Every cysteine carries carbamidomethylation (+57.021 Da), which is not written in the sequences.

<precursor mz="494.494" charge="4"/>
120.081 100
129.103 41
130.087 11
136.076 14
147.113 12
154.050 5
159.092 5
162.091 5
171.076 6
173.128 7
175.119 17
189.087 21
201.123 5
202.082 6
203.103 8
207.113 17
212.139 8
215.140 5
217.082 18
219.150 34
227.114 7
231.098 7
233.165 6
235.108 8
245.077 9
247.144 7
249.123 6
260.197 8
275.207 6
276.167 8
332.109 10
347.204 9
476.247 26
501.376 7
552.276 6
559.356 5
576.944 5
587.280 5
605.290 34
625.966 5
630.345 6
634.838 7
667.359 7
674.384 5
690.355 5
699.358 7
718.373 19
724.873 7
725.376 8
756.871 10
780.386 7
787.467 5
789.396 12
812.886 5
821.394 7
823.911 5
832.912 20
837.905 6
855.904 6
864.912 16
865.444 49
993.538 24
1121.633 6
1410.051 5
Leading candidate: VFSEDEM[Oxidation]KKFLEEATR
Reliability: 0.99
Explained intensity: 70%; Bond coverage: 15 of 15; Taxon: Homo sapiens
Ion assignments:
120.081 → imm. F
175.119 → y(1)
189.087 → internal-SE-28
207.113 → internal-FS-28
217.082 → internal-SE
219.150 → a(2)
235.108 → internal-FS
245.077 → internal-ED
247.144 → b(2)
276.167 → y(2)
332.109 → internal-SED
347.204 → y(3)
476.247 → y(4)
576.944 → y(14)^3+
587.280 → y(5)-18
605.290 → y(5)
625.966 → y(15)^3+
634.838 → y(10)^2+
667.359 → y(11)-64^2+
690.355 → y(11)-18^2+
699.358 → y(11)^2+
718.373 → y(6)
724.873 → y(12)-64^2+
725.376 → y(12)-64^2+ 13C
756.871 → y(12)^2+
789.396 → y(13)-64^2+
812.886 → y(13)-17^2+
821.394 → y(13)^2+
832.912 → y(14)-64^2+
855.904 → y(14)-18^2+
864.912 → y(14)^2+
865.444 → y(7)
993.538 → y(8)
1121.633 → y(9)

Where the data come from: Biological source: Homo sapiens. Recorded for this sample: clinical group: histologically normal; time: fetal; material: liver; extract: basic reversed-phase peptide fractionation; method: basic reversed-phase fractionation, LTQ Orbitrap Elite; fraction: 08. The technique used to fragment the peptides was HCD.